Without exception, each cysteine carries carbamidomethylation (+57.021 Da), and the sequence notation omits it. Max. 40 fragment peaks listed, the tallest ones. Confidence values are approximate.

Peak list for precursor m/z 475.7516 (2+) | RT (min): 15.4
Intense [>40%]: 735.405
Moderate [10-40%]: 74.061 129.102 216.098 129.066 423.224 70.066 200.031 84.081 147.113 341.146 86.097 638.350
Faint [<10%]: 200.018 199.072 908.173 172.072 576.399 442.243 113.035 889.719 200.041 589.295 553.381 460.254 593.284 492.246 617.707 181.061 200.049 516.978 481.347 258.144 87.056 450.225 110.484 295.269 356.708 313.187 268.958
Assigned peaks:
735.405  y6
74.061  a1
129.102  y1-H2O
216.098  b2
423.224  y3
70.066  imm P
84.081  imm K-NH3
147.113  y1
638.350  y5
199.072  b2-NH3
589.295  internal PSKFE
460.254  internal PSKF
492.246  internal SKFE
258.144  y2-H2O
87.056  imm N
313.187  internal PSK
Interpretation: TNPSKFEK
Chance of being right: 0.95
Monoisotopic mass: 949.4869 Da | Error: +1.8 ppm | Intensity explained: 66% | Cleavages seen: 4 of 7 | Protein match: Ribose-5-phosphate isomerase A (rpiA, A0A0B7H081) | Residues whose order the peaks leave open: T1-N2, S4-K5, F6-E7

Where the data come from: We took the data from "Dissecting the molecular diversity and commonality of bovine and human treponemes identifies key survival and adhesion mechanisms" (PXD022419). Proteins were subjected to digestion with trypsin. Instrument for these spectra: Q Exactive.